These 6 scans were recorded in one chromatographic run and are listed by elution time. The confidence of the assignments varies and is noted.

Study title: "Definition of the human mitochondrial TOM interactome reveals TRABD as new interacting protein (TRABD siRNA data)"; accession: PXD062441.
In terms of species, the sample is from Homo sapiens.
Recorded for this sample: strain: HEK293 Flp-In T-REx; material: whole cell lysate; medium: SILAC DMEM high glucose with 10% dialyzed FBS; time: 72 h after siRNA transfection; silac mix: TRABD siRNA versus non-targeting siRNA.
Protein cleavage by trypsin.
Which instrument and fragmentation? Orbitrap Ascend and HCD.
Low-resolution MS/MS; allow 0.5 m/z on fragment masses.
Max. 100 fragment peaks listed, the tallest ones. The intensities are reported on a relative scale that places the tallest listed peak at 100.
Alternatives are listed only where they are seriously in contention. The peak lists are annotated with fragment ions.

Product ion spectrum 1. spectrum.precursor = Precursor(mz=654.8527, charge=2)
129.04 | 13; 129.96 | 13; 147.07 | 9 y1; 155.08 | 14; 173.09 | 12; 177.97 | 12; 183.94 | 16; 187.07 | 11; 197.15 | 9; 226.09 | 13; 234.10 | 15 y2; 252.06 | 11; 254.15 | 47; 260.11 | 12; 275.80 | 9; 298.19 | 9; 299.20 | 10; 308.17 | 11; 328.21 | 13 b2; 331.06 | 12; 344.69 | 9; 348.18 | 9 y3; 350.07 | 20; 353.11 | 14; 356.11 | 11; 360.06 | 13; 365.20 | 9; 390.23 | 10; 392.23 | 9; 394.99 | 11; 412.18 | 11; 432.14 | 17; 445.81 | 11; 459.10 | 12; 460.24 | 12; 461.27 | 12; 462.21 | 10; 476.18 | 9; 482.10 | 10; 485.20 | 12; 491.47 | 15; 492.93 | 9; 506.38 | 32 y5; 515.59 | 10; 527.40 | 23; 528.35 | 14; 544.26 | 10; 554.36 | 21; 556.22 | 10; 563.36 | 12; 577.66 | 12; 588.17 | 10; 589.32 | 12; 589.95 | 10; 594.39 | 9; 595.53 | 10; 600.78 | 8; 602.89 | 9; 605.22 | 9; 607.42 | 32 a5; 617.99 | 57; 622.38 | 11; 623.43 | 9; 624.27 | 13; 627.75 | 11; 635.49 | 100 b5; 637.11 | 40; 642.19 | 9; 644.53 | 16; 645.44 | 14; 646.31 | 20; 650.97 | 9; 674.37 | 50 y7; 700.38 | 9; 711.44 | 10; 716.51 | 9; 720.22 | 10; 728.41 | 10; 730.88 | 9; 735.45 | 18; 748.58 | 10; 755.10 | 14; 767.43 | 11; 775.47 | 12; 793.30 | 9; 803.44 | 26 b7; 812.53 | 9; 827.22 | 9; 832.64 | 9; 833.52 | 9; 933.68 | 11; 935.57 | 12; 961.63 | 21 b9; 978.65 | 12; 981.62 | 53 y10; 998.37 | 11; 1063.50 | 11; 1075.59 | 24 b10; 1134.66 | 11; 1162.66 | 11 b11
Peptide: (cam)-NRPPLPAGTNSK
Estimated probability: 0.65
Also possible: something unlisted (0.35)

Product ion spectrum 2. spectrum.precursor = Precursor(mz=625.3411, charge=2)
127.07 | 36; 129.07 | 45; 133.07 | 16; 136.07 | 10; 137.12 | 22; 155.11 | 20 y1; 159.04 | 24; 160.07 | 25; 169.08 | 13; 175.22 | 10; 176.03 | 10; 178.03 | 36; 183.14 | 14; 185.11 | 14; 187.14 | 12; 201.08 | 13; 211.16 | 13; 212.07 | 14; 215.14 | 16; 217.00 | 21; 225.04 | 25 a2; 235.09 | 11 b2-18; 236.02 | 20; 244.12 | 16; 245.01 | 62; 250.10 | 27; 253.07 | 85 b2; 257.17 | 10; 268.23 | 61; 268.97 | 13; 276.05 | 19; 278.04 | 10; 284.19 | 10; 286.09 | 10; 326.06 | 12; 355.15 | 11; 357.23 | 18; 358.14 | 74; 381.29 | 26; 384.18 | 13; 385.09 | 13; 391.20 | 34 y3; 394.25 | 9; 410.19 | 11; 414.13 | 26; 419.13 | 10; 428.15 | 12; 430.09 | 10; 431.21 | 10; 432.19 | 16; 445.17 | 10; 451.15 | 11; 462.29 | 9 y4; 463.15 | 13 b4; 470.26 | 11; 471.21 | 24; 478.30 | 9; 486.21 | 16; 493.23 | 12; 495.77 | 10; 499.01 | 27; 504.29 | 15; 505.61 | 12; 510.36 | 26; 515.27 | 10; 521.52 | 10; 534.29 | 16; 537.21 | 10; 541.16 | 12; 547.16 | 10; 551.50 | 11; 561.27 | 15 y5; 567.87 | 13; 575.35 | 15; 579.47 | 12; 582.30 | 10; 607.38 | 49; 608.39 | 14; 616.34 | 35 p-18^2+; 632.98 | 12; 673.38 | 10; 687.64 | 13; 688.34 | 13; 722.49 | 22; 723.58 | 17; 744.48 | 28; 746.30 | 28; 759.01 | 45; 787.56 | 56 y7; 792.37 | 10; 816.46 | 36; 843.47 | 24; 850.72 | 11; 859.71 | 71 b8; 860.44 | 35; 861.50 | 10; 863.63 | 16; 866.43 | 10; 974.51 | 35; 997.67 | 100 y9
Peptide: DHPLPEVAHVK(+8)
Estimated probability: 0.99
Modified residues: a heavy SILAC label on K11
Elemental formula: C50[13C]6H88N14[15N]2O16
Precursor error: -2.4 ppm
Bonds covered: 6 of 10

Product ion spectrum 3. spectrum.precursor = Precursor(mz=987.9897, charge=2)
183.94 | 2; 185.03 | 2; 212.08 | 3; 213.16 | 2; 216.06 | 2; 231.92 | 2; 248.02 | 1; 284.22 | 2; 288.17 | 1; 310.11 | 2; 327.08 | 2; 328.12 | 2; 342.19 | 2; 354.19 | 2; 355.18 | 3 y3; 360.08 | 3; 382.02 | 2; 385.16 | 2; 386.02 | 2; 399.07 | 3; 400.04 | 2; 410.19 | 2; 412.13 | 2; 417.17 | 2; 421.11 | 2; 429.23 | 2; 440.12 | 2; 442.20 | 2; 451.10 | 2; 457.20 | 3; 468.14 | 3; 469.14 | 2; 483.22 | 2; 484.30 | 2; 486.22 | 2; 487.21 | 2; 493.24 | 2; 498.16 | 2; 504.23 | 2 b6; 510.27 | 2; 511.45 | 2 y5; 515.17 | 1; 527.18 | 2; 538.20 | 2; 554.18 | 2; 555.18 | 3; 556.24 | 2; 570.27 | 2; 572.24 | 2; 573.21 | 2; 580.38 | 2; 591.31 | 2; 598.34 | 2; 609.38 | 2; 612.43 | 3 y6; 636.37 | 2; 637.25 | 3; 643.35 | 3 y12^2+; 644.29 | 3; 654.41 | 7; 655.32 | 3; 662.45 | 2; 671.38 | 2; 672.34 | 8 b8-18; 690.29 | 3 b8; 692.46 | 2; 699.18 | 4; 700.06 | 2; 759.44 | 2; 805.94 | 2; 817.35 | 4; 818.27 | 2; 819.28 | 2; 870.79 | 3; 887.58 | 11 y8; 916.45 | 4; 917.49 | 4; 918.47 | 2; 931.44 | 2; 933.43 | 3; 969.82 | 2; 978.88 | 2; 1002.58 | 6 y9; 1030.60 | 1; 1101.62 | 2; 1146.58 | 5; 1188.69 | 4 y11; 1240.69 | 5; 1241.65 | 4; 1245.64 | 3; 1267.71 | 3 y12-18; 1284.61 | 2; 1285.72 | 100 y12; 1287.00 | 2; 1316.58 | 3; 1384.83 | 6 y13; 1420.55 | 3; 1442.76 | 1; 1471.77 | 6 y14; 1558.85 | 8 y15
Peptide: GSGSQSSVPSVDQFTGVGIR(+10)
Estimated probability: 0.99
Modified residues: a heavy SILAC label on R20
Elemental formula: C76[13C]6H133N21[15N]4O31
Precursor error: -1.7 ppm
Bonds covered: 10 of 19

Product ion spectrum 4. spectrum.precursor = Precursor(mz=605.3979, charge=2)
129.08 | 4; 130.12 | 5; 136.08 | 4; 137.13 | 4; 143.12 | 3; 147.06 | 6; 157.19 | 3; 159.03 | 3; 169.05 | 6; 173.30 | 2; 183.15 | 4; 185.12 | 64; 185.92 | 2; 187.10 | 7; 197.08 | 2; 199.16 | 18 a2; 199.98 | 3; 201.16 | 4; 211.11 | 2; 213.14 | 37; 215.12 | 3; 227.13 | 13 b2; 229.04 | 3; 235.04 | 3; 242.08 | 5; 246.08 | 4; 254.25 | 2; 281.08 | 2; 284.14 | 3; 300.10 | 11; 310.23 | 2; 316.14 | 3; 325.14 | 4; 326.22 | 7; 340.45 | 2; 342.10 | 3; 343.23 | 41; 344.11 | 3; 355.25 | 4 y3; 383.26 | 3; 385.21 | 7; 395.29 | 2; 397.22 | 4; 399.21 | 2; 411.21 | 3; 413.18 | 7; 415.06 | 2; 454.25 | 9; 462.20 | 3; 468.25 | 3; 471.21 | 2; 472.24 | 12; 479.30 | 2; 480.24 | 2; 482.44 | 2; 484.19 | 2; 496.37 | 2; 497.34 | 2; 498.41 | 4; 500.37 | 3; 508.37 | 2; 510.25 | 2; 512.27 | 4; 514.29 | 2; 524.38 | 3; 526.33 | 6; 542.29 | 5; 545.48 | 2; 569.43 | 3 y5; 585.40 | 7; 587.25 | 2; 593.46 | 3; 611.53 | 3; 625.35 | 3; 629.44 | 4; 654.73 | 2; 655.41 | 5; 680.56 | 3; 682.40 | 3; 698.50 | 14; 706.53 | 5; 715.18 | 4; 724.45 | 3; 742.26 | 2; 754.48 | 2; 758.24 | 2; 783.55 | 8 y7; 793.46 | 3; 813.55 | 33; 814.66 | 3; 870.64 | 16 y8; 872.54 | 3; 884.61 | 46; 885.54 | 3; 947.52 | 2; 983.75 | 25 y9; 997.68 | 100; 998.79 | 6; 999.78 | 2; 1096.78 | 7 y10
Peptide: LLLSTLTLLSK(+8)
Estimated probability: 0.90
Modified residues: a heavy SILAC label on K11
Elemental formula: C50[13C]6H104N10[15N]2O16
Precursor error: -1.9 ppm
Bonds covered: 6 of 10

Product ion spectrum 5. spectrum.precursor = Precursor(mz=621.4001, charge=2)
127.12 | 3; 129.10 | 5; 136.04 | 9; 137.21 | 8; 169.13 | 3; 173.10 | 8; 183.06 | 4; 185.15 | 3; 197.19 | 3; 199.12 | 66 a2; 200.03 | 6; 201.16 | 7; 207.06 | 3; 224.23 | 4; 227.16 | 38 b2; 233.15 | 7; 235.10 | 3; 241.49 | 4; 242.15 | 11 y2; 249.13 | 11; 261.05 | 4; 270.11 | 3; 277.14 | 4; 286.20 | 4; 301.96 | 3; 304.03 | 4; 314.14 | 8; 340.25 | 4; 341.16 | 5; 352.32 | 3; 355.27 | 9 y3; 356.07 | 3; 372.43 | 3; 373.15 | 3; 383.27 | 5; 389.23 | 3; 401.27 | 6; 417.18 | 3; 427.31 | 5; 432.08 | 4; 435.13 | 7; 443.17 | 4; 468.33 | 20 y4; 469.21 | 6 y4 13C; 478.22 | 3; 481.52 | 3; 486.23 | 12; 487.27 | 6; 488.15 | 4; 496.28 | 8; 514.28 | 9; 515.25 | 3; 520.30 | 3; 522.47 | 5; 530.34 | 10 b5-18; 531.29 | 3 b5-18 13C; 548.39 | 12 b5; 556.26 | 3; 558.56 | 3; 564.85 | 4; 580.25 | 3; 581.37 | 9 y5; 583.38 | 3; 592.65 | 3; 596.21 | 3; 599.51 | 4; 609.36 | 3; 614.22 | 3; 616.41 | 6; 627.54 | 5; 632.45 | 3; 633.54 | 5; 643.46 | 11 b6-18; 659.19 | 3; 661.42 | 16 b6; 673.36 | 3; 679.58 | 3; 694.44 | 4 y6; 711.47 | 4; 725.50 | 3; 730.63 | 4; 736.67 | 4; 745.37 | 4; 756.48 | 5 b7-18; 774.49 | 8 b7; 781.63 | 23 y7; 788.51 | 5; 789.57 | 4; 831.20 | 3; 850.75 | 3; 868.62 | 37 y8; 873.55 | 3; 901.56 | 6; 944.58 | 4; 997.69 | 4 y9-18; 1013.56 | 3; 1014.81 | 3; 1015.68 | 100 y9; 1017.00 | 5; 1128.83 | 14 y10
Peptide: ILFSSLILISK(+8)
Estimated probability: 0.99
Modified residues: a heavy SILAC label on K11
Elemental formula: C54[13C]6H104N10[15N]2O15
Precursor error: -2.4 ppm
Bonds covered: 9 of 10

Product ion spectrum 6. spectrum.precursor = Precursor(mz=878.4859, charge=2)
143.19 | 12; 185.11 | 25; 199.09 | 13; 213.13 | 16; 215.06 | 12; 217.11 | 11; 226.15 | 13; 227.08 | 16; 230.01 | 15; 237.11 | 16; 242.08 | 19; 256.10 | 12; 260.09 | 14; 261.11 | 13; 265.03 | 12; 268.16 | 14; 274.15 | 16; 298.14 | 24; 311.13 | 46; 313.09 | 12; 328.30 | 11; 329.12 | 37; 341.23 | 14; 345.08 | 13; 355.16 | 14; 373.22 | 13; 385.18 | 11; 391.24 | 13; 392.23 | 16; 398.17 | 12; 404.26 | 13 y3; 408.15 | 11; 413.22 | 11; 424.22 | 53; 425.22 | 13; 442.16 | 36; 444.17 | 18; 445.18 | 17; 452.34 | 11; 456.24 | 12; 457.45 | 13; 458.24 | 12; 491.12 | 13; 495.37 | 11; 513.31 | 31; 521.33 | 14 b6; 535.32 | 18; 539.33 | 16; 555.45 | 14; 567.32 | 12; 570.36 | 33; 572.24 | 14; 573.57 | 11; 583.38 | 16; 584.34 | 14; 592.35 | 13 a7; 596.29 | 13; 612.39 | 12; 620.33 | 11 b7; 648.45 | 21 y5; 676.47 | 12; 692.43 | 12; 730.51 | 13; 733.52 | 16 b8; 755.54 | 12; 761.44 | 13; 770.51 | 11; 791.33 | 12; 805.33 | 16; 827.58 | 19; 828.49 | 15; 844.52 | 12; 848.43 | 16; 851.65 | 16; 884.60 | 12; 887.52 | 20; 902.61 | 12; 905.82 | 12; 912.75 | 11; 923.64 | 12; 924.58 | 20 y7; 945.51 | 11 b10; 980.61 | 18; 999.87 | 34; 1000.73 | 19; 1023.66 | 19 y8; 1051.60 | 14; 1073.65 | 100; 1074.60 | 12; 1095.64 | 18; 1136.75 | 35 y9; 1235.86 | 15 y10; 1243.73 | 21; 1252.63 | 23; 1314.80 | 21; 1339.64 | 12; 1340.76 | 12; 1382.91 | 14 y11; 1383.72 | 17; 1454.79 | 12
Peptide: GMGGAFVLVLYDEIK(+8)K(+8)
Estimated probability: 0.35
Also possible: GMGGAFVLVLYDELK(+8)K(+8) (0.35); something unlisted (0.30)
The I/L forms fit the peaks equally well.